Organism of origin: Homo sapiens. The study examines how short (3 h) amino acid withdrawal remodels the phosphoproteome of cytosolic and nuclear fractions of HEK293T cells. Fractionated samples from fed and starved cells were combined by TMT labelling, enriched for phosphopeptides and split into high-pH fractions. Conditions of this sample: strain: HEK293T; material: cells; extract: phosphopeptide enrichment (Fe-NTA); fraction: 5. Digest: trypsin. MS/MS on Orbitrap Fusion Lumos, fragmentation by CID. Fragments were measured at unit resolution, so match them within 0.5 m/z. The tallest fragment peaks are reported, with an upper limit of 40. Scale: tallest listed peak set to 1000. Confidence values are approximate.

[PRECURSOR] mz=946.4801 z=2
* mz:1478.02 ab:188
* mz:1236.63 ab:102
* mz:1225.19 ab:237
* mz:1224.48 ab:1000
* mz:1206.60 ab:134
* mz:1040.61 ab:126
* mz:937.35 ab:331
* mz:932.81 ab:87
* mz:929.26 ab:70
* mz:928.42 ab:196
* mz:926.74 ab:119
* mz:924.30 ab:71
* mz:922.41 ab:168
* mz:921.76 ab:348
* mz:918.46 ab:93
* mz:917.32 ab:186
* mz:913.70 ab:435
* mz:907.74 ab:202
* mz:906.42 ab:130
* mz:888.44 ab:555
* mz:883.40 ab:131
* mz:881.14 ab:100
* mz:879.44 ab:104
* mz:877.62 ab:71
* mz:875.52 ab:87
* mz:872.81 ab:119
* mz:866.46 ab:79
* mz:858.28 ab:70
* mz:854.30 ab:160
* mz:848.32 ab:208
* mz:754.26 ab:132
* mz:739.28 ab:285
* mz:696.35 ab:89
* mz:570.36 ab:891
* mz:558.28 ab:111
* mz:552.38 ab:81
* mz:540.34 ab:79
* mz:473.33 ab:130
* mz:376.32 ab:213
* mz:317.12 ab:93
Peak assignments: 317.12 (b(1)); 376.32 (y(1)); 473.33 (y(2)); 540.34 (b(4)-H2O); 552.38 (y(3)-H2O); 558.28 (b(4)); 570.36 (y(3)); 696.35 (y(5)-H3PO4); 877.62 (y(6)-H2O); 922.41 (b(8)-H2O); 937.35 (prec-H2O++); 1040.61 (y(9)-H3PO4); 1224.48 (b(12)-H3PO4); 1236.63 (y(11)-H3PO4)
Hits:
1. (tmt)-SPGSPVGEGTGS(ph)PPK(tmt) (near certain, 98%)
PTMs: a TMT 6/10/11-plex tag on the N-terminus, phosphorylation on S12 and a TMT 6/10/11-plex tag on K15 | Chemical formula: C73[13C]8H133N18[15N]2O29P | Calculated monoisotopic mass: 1890.9494 Da | Precursor error: -2.0 ppm | Neutral mass: 1890.946 Da